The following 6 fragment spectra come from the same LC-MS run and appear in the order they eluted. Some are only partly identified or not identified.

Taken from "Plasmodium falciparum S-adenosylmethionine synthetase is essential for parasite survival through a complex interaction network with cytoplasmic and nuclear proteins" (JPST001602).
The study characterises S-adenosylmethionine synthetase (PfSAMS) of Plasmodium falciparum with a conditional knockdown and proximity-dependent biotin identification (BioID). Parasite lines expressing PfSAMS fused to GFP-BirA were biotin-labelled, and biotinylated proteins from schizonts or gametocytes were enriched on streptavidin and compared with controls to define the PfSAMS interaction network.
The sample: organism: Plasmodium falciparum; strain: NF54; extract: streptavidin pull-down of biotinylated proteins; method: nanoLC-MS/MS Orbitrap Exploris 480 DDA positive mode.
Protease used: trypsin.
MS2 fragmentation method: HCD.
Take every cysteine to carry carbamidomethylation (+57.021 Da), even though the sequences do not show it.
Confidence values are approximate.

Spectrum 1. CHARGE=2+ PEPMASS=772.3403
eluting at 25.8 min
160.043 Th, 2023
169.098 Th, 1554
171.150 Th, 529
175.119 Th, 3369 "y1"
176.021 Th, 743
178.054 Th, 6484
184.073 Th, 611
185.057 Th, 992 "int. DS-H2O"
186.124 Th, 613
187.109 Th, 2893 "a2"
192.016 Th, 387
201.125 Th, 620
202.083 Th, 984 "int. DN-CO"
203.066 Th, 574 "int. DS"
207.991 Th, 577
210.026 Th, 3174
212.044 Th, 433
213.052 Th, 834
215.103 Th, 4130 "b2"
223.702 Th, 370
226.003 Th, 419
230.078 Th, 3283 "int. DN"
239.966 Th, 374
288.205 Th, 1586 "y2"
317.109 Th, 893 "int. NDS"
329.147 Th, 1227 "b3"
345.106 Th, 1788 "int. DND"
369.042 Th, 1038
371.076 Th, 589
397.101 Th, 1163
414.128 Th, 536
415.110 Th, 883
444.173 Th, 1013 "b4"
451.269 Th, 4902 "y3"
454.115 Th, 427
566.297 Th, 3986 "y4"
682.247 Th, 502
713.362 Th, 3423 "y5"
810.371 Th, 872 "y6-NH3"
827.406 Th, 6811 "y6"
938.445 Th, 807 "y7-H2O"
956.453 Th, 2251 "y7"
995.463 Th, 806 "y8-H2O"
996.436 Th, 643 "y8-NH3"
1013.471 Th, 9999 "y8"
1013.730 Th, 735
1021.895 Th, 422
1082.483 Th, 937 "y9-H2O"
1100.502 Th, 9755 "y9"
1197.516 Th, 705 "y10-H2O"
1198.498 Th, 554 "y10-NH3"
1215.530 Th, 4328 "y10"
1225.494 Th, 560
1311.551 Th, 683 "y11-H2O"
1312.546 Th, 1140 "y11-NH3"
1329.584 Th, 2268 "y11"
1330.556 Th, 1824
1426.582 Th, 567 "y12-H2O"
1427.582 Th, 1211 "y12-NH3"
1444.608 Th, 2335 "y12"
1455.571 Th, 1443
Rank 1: VDNDSGENFDYLR (near certain, 99%)
Matched intensity: 73%
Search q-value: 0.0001

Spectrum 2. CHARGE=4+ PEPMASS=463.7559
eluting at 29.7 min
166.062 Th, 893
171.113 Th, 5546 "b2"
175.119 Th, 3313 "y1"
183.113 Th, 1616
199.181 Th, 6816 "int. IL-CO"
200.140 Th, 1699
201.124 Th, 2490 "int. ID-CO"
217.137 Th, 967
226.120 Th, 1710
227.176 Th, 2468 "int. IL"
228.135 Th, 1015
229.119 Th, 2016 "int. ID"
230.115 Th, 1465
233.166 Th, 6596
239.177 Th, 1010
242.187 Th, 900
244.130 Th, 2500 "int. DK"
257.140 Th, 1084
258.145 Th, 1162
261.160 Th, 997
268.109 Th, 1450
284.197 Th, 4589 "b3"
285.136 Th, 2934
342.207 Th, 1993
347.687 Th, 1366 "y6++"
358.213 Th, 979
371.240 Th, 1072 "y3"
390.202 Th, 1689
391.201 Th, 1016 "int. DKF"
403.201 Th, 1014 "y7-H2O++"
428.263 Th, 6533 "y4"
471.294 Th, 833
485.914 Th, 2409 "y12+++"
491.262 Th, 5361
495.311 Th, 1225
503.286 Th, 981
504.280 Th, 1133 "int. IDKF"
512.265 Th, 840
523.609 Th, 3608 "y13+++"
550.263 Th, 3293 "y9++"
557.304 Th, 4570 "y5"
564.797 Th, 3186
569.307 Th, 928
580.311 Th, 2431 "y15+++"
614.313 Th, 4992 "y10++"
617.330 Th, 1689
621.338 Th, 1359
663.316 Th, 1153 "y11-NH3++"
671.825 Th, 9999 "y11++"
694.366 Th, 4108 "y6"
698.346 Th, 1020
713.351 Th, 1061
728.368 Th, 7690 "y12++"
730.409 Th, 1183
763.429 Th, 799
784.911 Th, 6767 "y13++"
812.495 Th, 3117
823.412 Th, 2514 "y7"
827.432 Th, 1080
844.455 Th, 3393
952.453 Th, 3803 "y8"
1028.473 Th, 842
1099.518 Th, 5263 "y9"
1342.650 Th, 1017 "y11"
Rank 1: IGILIDKFEEHEGPVR (near certain, 99%)
Matched intensity: 64%
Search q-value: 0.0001
Another precursor seems to contribute: FLFHNLNINEK (3+, m/z 463.58): 261.160 b2; 390.202 y3; 503.286 y4; 617.330 y5; 730.409 y6; 844.455 y7

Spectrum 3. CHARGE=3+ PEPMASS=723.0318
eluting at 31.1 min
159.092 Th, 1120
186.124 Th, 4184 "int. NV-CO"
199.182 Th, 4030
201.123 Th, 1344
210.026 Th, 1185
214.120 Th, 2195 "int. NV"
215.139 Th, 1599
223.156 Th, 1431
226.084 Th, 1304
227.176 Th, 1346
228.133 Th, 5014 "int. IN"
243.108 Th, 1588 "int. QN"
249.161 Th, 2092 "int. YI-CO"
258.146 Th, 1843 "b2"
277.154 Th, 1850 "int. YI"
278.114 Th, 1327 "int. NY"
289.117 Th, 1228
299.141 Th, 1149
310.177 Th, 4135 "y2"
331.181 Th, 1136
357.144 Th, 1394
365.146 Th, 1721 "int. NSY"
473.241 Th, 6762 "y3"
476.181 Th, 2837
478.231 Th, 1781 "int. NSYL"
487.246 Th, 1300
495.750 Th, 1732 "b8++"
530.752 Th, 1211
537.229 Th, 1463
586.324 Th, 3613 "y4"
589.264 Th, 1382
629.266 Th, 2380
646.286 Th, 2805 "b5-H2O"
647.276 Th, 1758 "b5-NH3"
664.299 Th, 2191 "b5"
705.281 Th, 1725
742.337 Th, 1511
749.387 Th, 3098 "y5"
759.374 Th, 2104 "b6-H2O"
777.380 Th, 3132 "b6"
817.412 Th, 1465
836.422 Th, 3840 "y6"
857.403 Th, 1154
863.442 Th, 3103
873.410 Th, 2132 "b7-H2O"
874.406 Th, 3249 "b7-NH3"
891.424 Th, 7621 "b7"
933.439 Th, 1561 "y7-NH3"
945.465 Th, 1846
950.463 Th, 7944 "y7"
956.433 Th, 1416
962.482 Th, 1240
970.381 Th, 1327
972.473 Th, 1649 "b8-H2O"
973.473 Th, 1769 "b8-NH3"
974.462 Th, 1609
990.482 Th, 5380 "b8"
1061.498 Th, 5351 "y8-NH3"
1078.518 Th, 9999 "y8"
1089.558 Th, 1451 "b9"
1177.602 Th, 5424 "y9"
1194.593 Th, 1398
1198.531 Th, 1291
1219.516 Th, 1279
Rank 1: EKENYINVVQNSYLYYK (near certain, 99%)
Matched intensity: 70%
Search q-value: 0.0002

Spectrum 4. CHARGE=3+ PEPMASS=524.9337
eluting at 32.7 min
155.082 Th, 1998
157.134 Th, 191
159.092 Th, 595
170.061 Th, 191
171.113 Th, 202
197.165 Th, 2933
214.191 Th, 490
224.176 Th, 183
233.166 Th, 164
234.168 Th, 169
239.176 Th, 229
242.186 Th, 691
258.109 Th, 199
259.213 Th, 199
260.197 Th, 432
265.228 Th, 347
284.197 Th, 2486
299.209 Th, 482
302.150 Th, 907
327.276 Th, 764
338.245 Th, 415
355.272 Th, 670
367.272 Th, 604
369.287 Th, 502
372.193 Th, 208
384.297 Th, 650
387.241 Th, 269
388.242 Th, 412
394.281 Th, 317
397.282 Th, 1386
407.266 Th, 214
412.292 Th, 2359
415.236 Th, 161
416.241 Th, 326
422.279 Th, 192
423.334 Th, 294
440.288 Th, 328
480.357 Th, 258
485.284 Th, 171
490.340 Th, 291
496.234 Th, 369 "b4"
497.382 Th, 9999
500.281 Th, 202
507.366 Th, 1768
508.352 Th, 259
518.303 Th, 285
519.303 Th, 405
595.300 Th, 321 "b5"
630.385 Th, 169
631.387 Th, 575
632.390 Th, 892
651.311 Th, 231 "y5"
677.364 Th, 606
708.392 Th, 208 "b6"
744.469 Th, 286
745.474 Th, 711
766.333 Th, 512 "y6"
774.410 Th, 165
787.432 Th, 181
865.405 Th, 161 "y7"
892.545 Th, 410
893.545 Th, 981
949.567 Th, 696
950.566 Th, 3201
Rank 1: HMNIVLVDAEEFR (very likely, 90%)
Matched intensity: 4%
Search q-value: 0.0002

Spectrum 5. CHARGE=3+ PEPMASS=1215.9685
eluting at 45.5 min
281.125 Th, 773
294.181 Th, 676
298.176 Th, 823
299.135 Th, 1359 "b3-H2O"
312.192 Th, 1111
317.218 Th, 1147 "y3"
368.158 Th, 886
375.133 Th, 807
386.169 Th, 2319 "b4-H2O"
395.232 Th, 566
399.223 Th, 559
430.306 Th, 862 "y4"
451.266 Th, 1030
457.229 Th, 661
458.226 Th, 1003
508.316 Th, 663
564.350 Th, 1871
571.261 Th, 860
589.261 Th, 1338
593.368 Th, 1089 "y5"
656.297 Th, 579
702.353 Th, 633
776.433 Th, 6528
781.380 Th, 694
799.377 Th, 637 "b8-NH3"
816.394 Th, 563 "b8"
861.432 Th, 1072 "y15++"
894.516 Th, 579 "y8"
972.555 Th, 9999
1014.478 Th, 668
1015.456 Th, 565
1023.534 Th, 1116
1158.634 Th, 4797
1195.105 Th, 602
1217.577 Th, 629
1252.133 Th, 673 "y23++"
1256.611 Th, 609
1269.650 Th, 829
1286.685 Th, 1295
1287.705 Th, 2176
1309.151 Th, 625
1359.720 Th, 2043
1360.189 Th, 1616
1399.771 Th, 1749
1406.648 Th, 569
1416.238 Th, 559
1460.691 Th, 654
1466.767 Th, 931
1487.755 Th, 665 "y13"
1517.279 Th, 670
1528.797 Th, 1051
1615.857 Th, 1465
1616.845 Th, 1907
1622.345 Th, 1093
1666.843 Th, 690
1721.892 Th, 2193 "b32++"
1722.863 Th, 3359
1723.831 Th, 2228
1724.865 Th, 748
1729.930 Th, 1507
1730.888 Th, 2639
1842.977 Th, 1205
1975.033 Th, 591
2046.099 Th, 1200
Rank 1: NTTSPLTTITLDNAASPLLPHYDESVGMIYLIGK (very likely, 90%)
Matched intensity: 15%
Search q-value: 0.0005
Another precursor seems to contribute: TIDQMLNSELQWPVPDIYLR (2+, m/z 1216.12): 451.266 y3; 458.226 b4; 564.350 y4; 702.353 b6; 776.433 y6; 972.555 y8; 1158.634 y9; 1399.771 y11; 1615.857 y13; 1842.977 y15

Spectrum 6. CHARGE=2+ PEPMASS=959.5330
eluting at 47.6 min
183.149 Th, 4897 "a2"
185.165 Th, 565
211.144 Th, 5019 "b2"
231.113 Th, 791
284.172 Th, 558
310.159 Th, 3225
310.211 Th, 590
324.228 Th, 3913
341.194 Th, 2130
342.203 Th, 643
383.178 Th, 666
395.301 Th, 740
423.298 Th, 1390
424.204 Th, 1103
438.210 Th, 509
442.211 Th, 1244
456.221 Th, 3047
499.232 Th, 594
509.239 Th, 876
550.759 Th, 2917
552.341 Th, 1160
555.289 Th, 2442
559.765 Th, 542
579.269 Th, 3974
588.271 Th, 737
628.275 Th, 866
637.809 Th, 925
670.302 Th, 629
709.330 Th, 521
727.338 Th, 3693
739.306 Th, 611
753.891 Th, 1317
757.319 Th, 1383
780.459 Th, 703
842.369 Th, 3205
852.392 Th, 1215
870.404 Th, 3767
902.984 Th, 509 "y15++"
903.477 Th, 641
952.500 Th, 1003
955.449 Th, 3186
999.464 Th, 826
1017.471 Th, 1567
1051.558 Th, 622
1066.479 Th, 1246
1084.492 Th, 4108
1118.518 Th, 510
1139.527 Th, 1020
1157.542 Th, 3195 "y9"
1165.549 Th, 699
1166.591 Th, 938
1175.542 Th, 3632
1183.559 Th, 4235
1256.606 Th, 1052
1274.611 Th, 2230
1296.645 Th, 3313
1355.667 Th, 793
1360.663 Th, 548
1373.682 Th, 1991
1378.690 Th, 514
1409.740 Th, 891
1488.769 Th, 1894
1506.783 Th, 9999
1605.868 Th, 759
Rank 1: LPPLLNIPYINFDFNK (toss-up, 55%)